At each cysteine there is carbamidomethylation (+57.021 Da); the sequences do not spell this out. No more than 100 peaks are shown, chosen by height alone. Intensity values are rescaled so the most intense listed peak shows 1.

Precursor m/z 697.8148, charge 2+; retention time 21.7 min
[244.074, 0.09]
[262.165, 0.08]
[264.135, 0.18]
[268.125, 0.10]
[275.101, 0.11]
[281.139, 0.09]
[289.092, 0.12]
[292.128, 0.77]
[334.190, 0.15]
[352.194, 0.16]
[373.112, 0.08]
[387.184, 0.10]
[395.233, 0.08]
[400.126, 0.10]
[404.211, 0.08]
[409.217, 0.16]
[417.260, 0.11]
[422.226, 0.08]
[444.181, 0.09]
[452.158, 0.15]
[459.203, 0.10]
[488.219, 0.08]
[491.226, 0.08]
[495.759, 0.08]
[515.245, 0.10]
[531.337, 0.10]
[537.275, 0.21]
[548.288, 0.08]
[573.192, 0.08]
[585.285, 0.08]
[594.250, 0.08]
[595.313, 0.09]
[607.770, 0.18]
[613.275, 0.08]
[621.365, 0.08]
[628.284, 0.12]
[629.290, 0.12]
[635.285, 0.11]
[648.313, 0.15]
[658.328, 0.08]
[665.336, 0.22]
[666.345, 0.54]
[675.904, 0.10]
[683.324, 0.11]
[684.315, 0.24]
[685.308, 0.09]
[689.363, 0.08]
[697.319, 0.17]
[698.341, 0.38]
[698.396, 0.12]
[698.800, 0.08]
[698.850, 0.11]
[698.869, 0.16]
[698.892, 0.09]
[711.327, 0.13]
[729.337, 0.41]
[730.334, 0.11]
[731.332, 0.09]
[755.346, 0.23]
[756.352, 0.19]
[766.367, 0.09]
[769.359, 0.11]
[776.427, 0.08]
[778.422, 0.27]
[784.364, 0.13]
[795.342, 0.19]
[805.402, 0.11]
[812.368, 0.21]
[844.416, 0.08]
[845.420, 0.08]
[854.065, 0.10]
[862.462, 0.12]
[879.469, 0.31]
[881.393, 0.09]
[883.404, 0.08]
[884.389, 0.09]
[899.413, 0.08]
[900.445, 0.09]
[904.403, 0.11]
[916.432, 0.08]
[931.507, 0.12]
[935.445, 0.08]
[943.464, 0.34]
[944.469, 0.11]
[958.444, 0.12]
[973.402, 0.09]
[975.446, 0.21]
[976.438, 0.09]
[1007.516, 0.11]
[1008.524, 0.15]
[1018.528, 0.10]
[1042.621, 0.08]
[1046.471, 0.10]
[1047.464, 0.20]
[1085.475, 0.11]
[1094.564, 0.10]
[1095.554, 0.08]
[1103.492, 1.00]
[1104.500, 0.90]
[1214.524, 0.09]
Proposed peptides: {"YQCTLTHAAGCL": "99%"}
Modified residues: only the fixed ones; Chemical formula: C58H91N17O19S2; Theoretical neutral mass: 1393.6119 Da; Error: +2.3 ppm; Intensity explained: 37%; From protein: Lymphocyte cytosolic protein 2 (Lcp2, Q60787); Organism: Mus musculus; Order taken from the database: Y1-Q2, T4-L5, C11-L12
Matched peaks: a(2) 264.135, b(2)-NH3 275.101, b(2) 292.128, int(LTH) 352.194, b(7)-NH3²⁺ 444.181, b(3) 452.158, b(8)²⁺ 488.219, y(5) 491.226, y(11)-NH3²⁺ 607.770, y(6) 628.284, y(7)-H2O 711.327, y(7) 729.337, y(7)+i 730.334, y(7)+2i 731.332, b(7) 904.403, y(9) 943.464, y(9)+i 944.469, b(8) 975.446, b(9) 1046.471, b(10)-H2O 1085.475, b(10) 1103.492, b(10)+i 1104.500, y(11)-NH3 1214.524
Probably co-isolated: LGESQTLQQFSR (2+, m/z 697.35): b(4) 387.184, y(3) 409.217, b(5) 515.245, y(4) 537.275, y(5) 665.336, y(6) 778.422, y(7) 879.469

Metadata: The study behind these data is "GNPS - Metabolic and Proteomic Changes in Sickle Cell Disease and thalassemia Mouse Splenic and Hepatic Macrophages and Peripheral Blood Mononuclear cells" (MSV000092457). In terms of species, the sample is from Mus musculus. The study asks how macrophage metabolism and proteome are reprogrammed in two mouse models of beta-globin disorders: Berkeley sickle cell mice (Berk-ss) and beta-thalassemia mice (Hbbth3/+). Both are compared with background C57BL6/J mice. Spleen macrophages, liver macrophages and peripheral blood mononuclear cells were profiled by metabolomics and proteomics. Macrophages isolated from spleen and liver, plus peripheral blood mononuclear cells, from mice; metabolomic and proteomic LC-MS on a timsTOF Pro 2. Digestion: trypsin. Mass spectrometer used: timsTOF Pro 2.